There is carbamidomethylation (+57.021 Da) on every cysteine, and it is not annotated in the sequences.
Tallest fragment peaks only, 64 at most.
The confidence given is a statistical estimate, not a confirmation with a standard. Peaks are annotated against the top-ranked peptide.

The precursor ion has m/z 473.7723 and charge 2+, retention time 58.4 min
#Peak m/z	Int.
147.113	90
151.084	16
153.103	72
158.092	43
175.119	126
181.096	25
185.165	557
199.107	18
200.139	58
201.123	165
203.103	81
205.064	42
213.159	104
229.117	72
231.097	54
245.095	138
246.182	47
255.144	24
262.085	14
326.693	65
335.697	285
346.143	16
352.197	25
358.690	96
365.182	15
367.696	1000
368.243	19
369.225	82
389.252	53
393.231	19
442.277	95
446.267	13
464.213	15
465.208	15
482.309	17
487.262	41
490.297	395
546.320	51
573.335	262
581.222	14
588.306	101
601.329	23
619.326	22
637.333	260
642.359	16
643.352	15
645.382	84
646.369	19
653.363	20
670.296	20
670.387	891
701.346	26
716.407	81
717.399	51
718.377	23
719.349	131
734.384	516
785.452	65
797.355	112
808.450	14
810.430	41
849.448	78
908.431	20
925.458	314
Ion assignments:
y1-NH3 158.092
y1 175.119
a2 185.165
int TT 203.103
b2 213.159
int PM[+15.9949] 245.095
y6-CH4SO++ 335.697
int PM[+15.9949]T 346.143
y6-H2O++ 358.690
y6++ 367.696
y3 389.252
y4 490.297
y5-CH4SO 573.335
y5-H2O 619.326
y5 637.333
y6-CH4SO 670.387
y6 734.384
Top hit: LVPM[+15.9949]TTIR [99%]
Mass error: -1.8 ppm
Cleavages seen: 5 of 7
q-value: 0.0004
Protein match: Dihydrolipoyllysine-residue succinyltransferase component of 2-oxoglutarate dehydrogenase complex (B9G79_05645, A0A1Z3N6M0)
Measured neutral mass: 945.530 Da
Residues the ladder does not order: L1-V2, T6-I7

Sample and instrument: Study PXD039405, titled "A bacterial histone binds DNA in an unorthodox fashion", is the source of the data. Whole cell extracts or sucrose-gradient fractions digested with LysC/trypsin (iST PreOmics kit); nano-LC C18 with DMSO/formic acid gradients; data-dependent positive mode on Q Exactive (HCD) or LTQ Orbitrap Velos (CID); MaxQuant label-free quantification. Protein cleavage by trypsin. The experiment used HCD for fragmentation.